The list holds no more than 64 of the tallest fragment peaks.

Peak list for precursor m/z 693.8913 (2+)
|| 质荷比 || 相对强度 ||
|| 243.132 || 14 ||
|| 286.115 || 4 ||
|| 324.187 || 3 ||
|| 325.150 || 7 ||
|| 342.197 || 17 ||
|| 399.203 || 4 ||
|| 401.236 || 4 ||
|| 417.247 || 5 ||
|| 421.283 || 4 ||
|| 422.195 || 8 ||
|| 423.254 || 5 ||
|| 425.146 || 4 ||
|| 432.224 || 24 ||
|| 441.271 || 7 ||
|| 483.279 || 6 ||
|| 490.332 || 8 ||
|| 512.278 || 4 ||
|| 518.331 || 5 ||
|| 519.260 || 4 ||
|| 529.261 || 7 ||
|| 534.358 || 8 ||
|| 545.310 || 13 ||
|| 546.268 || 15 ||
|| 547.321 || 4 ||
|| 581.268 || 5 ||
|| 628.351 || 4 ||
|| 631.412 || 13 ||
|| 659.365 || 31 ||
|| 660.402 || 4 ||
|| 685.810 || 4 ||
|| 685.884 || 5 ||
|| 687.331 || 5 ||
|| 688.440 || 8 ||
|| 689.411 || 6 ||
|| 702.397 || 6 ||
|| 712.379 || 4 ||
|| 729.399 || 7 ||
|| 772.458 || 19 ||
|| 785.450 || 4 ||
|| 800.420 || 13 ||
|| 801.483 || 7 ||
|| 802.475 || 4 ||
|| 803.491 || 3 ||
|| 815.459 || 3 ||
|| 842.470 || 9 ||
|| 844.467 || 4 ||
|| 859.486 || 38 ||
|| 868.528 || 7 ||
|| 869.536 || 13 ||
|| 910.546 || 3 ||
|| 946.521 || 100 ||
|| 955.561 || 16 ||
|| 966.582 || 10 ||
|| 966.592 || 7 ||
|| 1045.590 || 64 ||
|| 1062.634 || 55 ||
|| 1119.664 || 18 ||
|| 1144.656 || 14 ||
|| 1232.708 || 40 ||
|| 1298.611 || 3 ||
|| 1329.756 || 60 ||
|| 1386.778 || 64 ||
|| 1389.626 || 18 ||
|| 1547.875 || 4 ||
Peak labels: y(4) 417.247, y(6) 659.365, y(7) 772.458, y(8) 859.486, y(9) 946.521, y(10) 1045.590, y(11) 1144.656, b(2) 243.132, b(3) 342.197, b(4) 441.271, y(5)-NH3 529.261, y(8)-NH3 842.470, b(3)-H2O 324.187, b(4)-H2O 423.254, p 1386.778
Matches:
1. ELVVSSIIEGNVK | 0.99
Chemical formula: C61H107N15O21 | Calculated monoisotopic mass: 1385.7766 Da | Share of listed intensity explained: 44% | Bonds covered: 7 of 12 | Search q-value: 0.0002 | Protein match: Leucine rich repeat containing 37 (Lrrc37, A2A9H6) | Protein positions: 2478-2490 | Species: Mus musculus

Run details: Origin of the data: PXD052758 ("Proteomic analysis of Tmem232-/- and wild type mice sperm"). The sample derives from Mus musculus. Recorded for this sample: material: sperm from caudal epididymis; time: 8 weeks old; multiplexed genotypes: Tmem232 knockout and wild type. Proteolytic enzyme: trypsin. MS instrument: timsTOF Pro. These are deconvoluted peaks, so an ion of higher charge, the precursor included, can appear at its 1+ m/z.